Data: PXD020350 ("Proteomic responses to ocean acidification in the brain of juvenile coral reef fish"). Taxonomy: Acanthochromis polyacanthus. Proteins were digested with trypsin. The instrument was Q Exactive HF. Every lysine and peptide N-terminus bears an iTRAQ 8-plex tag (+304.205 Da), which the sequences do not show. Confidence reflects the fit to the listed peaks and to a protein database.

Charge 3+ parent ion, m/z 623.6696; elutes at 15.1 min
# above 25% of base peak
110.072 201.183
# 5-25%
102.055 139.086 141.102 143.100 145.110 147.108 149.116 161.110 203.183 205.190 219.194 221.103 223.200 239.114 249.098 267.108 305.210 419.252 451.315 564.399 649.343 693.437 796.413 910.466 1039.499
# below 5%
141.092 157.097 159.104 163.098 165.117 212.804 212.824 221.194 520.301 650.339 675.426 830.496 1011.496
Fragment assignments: y1 +K 451.315; y2 +L 564.399; y3 +E 693.437; y4 +H 830.496; b1 +N 419.252; b2 +T 520.301; b3 +E 649.343; b4 +F 796.413; b5 +N 910.466; b6 +E 1039.499; y3-18 675.426; a6 1011.496; internal EH-28 239.114; internal EH-18 249.098; internal EH 267.108; imm(E) 102.055; imm(H) 110.072; cleaved tag 305.210
Likeliest peptide: NTEFNEHELK (99%)
Modifications: only the fixed ones; Elemental formula: C68[13C]14H129N21[15N]2O26; Calculated mass: 1867.9890 Da; Share of listed intensity explained: 61%; Bonds covered: 9 of 9; Observed mass: 1867.987 Da